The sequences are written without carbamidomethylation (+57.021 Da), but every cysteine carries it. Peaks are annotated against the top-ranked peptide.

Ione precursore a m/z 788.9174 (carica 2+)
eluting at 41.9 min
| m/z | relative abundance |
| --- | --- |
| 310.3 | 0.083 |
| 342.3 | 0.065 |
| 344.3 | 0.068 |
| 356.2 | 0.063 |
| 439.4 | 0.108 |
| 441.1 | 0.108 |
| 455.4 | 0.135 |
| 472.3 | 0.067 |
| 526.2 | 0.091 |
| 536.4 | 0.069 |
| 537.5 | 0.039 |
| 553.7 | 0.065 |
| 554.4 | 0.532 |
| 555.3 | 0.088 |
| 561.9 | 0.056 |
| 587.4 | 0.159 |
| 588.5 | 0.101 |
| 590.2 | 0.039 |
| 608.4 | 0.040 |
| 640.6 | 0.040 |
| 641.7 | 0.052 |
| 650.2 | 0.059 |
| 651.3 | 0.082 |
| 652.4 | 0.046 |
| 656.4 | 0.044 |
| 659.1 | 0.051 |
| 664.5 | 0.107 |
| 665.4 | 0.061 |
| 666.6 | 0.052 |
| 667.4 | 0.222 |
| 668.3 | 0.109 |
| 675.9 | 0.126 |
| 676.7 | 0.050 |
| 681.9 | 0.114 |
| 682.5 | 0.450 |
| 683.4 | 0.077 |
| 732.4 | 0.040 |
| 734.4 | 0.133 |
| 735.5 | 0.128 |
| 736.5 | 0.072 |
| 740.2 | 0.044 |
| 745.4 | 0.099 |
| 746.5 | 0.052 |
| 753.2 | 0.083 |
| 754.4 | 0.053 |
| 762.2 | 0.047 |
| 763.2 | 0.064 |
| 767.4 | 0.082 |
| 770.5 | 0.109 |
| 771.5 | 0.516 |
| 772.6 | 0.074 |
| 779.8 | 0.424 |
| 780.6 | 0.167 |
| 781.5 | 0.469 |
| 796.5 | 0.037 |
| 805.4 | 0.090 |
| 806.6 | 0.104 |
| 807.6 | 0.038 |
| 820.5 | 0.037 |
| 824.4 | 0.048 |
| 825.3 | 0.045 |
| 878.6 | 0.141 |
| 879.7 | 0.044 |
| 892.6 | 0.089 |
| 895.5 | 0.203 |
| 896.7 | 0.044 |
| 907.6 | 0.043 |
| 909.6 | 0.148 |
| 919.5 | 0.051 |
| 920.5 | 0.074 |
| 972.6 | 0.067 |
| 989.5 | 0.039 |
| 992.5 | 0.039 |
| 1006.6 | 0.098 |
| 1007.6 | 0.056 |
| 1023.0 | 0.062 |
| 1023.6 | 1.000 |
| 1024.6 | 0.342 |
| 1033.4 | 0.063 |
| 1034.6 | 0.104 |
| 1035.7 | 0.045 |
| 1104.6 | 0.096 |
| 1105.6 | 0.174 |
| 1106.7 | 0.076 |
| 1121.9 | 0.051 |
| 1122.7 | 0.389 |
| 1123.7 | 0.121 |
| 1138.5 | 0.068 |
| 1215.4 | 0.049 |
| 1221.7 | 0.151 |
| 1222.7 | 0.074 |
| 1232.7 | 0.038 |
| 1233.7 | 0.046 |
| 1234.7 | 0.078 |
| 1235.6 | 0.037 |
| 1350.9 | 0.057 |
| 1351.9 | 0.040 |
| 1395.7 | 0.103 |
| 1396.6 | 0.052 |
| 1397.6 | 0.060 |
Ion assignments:
- y8, 1023.6
- y4 or b5, 554.4
- y6, 781.5
- y5, 682.5
- parent-H2O^2+, 779.8
- y9, 1122.7
- y8 M+1, 1024.6
- b8, 895.5
- y9-NH3, 1105.6
- y10, 1221.7
- y7, 909.6
- b8-NH3, 878.6
- b4, 455.4
- y11^2+, 675.9
- y9 M+1, 1123.7
- y3, 439.4
- b9-NH3 or y8-NH3, 1006.6
- y9-H2O, 1104.6
- y2, 310.3
- b6-NH3, 651.3
- y5 M+1, 683.4
- y9-NH3 M+1, 1106.7
- y10 M+1, 1222.7
- b10, 1138.5
- b3, 356.2
- b8-NH3 M+1, 879.7
- b8 M+1, 896.7
- b7, 796.5
Top hit: ILEVVNQVQDEER(+6)
Confidence: confident
Elemental formula: C60[13C]6H111N19O25
Theoretical neutral mass: 1575.8200 Da
Matched intensity: 51%
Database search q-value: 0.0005
Taxon: Mus musculus

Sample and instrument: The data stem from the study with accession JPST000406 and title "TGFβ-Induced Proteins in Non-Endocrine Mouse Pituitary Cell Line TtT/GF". The sample originates from Mus musculus. Sample details: strain: TtT/GF; material: cultured cells; silac mix: vehicle (light) and TGFβ (heavy); fraction: fraction 2. Enzyme: trypsin. Spectrometer: LTQ Orbitrap. MS2 resolution: low (0.5 m/z tolerance).